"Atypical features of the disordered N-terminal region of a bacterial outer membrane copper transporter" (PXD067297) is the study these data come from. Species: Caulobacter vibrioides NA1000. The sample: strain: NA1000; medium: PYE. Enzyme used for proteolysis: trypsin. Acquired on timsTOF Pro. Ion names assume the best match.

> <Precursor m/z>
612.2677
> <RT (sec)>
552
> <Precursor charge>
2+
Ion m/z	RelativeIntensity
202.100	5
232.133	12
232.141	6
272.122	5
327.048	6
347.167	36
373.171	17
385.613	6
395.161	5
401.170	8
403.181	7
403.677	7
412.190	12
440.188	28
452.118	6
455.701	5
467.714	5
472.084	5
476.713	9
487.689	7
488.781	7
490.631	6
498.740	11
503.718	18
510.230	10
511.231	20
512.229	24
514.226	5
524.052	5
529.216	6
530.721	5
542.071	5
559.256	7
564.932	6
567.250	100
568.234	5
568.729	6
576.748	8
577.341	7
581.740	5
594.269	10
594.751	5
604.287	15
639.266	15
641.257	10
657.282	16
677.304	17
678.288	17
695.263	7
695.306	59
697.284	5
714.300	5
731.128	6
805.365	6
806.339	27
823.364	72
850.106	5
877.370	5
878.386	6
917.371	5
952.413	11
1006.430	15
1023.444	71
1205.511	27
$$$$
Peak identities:
| m/z | ion |
|---|---|
| 232.141 | y2 +GR |
| 347.167 | y3 +N(+0.98) |
| 510.230 | y4 +Y |
| 567.250 | y5 +G |
| 695.306 | y6 +Q |
| 823.364 | y7 +Q |
| 412.190 | y7 2+ |
| 952.413 | y8 +E |
| 476.713 | y8 2+ |
| 1023.444 | y9 +A |
| 512.229 | y9 2+ |
| 576.748 | y10 2+ +E |
| 272.122 | b3 +AEA |
| 401.170 | b4 +E |
| 529.216 | b5 +Q |
| 657.282 | b6 +Q |
| 714.300 | b7 +G |
| 877.370 | b8 +Y |
| 678.288 | y6-NH3 |
| 806.339 | y7-NH3 |
| 403.677 | y7-NH3 2+ |
| 1006.430 | y9-NH3 |
| 503.718 | y9-NH3 2+ |
| 568.234 | y10-NH3 2+ |
| 639.266 | b6-H2O |
| 697.284 | b7-NH3 |
| 373.171 | a4 |
Proposed peptides:
#1 AEAEQQGYN(+0.98)GR - 98%
Mods: deamidation on N9; Calculated mass: 1222.5214 Da; Error: -0.5 ppm; Intensity explained: 66%; Cleavages seen: 9 of 10; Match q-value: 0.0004; Species: Caulobacter vibrioides; Neutral mass: 1222.521 Da; Residues the ladder does not order: G10-R11